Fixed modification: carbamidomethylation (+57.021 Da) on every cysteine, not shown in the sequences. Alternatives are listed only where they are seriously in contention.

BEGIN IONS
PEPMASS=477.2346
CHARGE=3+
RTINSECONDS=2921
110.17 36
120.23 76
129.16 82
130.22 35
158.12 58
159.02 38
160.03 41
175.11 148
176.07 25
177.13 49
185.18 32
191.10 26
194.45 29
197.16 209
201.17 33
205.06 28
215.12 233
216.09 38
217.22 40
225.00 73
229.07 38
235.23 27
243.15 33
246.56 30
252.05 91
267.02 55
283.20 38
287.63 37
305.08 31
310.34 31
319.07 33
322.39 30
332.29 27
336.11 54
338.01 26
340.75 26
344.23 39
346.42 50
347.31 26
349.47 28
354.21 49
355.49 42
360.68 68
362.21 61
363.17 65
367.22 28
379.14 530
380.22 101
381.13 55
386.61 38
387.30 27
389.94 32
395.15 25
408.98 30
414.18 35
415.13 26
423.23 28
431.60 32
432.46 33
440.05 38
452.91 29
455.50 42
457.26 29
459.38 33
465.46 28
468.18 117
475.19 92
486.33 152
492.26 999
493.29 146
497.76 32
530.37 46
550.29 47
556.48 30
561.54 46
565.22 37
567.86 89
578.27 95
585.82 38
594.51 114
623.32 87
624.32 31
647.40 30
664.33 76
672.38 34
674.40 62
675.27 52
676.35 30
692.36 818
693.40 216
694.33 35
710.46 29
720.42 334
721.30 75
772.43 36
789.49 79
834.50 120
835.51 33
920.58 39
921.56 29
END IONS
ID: ELSEHNPMLGFR
Reliability: secure
Modified residues: none; Chemical formula: C62H96N18O19S; Error: -0.0 ppm; Bonds covered: 8 of 11; Neutral mass: 1428.682 Da; Order taken from the database: E1-L2, S3-E4, G10-F11
Ion assignments: 492.26 y4, 692.36 b6-H2O, 379.14 y3, 720.42 y6, 215.12 a2, 693.40 b6-H2O isotope, 486.33 y8++, 175.11 y1, 493.29 y4 isotope, 834.50 y7, 594.51 y10++, 380.22 y3 isotope, 578.27 b5-H2O, 475.19 y4-NH3, 623.32 y5, 721.30 y6 isotope, 243.15 b2, 835.51 y7 isotope, 624.32 y5 isotope

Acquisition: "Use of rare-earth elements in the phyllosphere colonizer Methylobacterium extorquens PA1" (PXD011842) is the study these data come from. Taxon: Methylorubrum extorquens PA1. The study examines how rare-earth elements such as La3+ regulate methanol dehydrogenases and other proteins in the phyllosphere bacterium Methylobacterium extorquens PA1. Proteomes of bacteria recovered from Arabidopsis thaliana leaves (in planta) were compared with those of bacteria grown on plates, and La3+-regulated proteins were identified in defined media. Conditions of this sample: strain: PA1; material: bacterial cells. The sample was digested using trypsin. Fragment spectra were generated by HCD and measured on Orbitrap Fusion. Low-resolution MS/MS; allow 0.5 m/z on fragment masses.